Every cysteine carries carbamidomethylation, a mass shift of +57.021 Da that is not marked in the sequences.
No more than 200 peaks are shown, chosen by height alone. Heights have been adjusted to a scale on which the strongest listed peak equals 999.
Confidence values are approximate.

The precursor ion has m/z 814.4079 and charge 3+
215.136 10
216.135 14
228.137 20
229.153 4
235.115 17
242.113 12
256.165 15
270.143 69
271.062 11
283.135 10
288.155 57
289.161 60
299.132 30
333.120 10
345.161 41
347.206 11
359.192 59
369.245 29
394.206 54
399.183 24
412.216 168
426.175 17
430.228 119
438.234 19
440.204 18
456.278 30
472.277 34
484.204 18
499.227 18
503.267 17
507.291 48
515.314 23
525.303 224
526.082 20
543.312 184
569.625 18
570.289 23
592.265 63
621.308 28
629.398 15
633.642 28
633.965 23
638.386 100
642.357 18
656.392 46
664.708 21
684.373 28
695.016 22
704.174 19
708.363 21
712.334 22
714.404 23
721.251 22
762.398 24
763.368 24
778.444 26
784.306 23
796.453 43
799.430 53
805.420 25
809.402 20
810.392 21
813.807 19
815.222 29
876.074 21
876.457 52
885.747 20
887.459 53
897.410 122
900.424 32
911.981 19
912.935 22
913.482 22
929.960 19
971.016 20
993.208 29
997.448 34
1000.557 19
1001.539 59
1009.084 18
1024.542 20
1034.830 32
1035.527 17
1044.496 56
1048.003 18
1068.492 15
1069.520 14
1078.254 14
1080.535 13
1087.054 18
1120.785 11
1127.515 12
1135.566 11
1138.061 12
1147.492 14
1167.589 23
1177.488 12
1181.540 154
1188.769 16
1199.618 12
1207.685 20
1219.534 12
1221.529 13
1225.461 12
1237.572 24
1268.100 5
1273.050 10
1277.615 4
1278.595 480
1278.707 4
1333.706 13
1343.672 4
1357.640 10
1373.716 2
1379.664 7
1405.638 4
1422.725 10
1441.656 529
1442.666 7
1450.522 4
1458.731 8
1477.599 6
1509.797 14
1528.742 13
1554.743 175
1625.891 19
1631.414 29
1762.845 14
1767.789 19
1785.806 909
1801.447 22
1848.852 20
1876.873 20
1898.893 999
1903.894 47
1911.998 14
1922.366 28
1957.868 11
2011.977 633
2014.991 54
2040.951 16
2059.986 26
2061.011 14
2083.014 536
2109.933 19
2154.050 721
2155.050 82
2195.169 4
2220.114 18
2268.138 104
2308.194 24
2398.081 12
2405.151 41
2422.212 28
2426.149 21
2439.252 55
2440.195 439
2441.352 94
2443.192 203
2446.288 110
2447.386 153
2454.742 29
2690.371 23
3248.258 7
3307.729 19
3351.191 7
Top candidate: SSIAALLCALYPHFPAHSTDNR
ID confidence: near certain, 99%
Formula: C108H165N31O32S
Theoretical neutral mass: 2440.1958 Da
Precursor error: +2.5 ppm
Taxon: Mus musculus
Neutral mass: 2440.202 Da
Specificity: one end was not made by the enzyme
Identified fragments: y2 +NR (289.16); y5 +STD (592.27); y8 +PAH (897.41); y10 +HF (1181.54); y11 +P (1278.60); y12 +Y (1441.66); y13 +L (1554.74); y15 +CA (1785.81); y16 +L (1898.89); y17 +L (2011.98); y18 +A (2083.01); y19 +A (2154.05); b3 +SSI (288.16); b4 +A (359.19); b5 +A (430.23); b6 +L (543.31); b7 +L (656.39); b9 +CA (887.46); y8-H2O 2+ (440.20); y12-H2O 2+ (712.33); y15-H2O (1767.79); b3-H2O (270.14); b5-H2O (412.22); b6-H2O (525.30); b7-H2O (638.39); a6 (515.31); internal-IAA (256.17); internal-LCA (345.16); y12 iso1 (1442.67); y19 iso1 (2155.05)

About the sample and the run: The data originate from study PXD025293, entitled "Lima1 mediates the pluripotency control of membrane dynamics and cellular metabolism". Source organism: Mus musculus. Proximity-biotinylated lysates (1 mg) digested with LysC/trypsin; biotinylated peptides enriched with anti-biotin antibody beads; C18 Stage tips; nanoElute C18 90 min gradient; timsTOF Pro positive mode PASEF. Sample conditions: treatment: proximity-dependent biotinylation of Lima1 interactors; extract: anti-biotin antibody enrichment of biotinylated peptides. The sample was digested using trypsin. Measurements were performed with timsTOF Pro as the instrument. Fragments with a clear isotope pattern were recalculated as singly charged ions.